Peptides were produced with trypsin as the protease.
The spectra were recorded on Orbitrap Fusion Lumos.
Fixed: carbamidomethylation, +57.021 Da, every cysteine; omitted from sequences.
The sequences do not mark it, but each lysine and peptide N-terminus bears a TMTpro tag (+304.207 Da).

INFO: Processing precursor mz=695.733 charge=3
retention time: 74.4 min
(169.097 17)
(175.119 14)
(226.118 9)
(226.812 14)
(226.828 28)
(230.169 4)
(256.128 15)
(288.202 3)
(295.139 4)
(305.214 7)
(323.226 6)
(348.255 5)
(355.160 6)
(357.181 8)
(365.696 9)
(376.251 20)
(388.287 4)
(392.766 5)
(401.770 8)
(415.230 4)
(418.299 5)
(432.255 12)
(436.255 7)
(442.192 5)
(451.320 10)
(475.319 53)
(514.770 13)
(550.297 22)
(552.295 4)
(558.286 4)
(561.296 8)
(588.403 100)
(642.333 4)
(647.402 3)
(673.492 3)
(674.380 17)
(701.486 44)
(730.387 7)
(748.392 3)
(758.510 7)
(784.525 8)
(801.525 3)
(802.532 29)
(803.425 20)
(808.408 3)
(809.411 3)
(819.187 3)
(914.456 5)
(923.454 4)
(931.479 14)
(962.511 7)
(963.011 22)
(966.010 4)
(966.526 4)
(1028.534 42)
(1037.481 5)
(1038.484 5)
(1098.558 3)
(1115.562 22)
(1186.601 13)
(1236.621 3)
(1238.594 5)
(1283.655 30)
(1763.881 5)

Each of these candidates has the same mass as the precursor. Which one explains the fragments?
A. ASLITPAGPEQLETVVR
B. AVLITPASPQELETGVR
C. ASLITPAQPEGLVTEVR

Pick B, AVLITPASPQELETGVR. For the b and y ions, the match counts are 2 for A, 18 for B and 2 for C.

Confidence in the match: 0.99
Interpreted peaks:
588.403: b3
475.319: b2
701.486: b4
1028.534: y9
1283.655: y12
802.532: b5
1115.562: y10
376.251: b1
803.425: y7
674.380: y6
169.097: internal PA
256.128: internal PAS
931.479: y8
175.119: y1
514.770: y9^2
1186.601: y11
432.255: y4
226.118: internal PQ
784.525: b5-H2O
561.296: y5
305.214: intact tag
355.160: internal PQE
348.255: a1
914.456: y8-NH3
442.192: internal SPQE
415.230: y4-NH3
558.286: y10^2
642.333: y12^2
673.492: a4